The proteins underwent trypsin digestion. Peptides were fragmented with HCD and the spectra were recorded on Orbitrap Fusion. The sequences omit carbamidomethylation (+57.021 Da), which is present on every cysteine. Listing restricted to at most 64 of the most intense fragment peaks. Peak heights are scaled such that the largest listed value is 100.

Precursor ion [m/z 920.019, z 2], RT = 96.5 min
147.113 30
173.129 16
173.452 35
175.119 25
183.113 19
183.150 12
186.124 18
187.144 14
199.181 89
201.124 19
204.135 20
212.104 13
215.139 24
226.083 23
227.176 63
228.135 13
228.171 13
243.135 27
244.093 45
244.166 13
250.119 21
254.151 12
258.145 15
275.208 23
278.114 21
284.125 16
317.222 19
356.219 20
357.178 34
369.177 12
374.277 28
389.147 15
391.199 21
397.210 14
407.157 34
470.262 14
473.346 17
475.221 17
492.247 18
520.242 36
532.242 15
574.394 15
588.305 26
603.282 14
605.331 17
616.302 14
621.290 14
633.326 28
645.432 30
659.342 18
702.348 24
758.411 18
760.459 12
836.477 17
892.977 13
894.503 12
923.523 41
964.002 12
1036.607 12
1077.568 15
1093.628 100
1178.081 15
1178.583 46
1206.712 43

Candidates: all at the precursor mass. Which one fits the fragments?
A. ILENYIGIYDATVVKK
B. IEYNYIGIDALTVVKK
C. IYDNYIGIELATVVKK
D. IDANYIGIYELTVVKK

A, ILENYIGIYDATVVKK.

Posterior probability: 99%
Fragment annotation:
147.113	y1
199.181	a2
227.176	b2
275.208	y2
356.219	b3
357.178	int(LEN)
374.277	y3
389.147	int(ENY-H2O)
391.199	int(NYI)
407.157	int(ENY)
470.262	b4
473.346	y4
520.242	int(LENY)
574.394	y5
605.331	a5
616.302	b5-NH3
633.326	b5
645.432	y6
760.459	y7
923.523	y8
1036.607	y9
1093.628	y10
1206.712	y11